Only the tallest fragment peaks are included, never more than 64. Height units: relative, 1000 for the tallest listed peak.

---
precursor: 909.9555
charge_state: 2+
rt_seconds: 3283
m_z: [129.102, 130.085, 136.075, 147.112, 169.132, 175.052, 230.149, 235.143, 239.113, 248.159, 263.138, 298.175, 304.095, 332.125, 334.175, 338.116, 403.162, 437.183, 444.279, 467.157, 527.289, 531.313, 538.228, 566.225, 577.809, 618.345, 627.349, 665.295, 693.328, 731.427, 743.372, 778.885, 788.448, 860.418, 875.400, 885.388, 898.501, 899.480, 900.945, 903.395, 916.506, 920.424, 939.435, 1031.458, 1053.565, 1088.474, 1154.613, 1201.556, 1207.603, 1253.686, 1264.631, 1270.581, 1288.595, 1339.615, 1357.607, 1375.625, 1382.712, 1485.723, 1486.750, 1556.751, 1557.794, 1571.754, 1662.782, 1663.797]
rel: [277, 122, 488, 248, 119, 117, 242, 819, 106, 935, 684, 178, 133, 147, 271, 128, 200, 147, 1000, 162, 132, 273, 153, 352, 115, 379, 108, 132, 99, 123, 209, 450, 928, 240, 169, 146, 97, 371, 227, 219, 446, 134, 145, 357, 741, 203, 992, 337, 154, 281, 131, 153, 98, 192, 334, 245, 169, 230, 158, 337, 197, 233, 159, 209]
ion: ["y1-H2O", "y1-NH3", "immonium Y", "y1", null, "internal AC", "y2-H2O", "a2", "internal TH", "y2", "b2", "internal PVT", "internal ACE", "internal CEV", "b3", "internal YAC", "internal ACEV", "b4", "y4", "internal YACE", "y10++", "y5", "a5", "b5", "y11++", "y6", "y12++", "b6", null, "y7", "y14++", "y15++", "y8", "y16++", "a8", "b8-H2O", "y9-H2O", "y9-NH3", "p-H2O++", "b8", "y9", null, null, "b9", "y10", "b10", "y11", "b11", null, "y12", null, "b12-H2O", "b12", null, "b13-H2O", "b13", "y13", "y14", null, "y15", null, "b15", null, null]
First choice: VYACEVTHQGLSSPVTK
Reliability: secure
Mods: none; Molecular formula: C79H127N21O26S; Monoisotopic mass: 1817.8982 Da; Error: -1.0 ppm

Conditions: Sampled organism(s): Homo sapiens. Sample details: material: brain tissue, Brodmann area 39; extract: sarkosyl-insoluble fraction; clinical group: progressive supranuclear palsy. The peptides come from proteins digested with trypsin. These are HCD spectra acquired on Q Exactive HF.